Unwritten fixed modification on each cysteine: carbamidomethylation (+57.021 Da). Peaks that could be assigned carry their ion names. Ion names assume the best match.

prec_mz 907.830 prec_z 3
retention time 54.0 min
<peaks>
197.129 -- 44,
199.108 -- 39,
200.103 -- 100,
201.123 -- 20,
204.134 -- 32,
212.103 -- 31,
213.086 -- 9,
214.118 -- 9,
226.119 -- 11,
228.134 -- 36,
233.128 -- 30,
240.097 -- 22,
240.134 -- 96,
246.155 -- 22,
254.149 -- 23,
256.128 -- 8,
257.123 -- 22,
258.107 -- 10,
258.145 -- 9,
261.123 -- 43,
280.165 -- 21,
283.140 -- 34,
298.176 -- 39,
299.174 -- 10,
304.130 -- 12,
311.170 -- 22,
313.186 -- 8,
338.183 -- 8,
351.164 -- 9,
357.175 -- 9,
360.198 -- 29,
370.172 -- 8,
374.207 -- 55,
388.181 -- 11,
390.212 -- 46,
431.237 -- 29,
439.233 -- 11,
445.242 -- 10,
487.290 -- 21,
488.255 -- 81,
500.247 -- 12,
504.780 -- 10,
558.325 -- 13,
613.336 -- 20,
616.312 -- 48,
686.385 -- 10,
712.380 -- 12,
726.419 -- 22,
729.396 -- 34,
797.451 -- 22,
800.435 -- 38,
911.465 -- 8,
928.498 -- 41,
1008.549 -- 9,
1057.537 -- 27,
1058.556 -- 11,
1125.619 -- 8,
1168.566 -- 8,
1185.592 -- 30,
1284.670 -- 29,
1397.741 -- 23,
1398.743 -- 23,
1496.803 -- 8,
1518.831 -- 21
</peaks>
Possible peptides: none found

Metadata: Microbial communities from a methane-fed bioreactor using selenate as the electron acceptor were studied to link community members to methane oxidation and selenate reduction. Metagenomes from biological replicates served as the protein database for metaproteomic detection of expressed proteins. Sample conditions: organism: bioreactor microbial community (Methylocystis, Pseudoxanthomonas, Meiothermus); treatment: methane with selenate as electron acceptor. Proteolysis was carried out with trypsin. Fragmentation was carried out by HCD, with Q Exactive Plus as the instrument.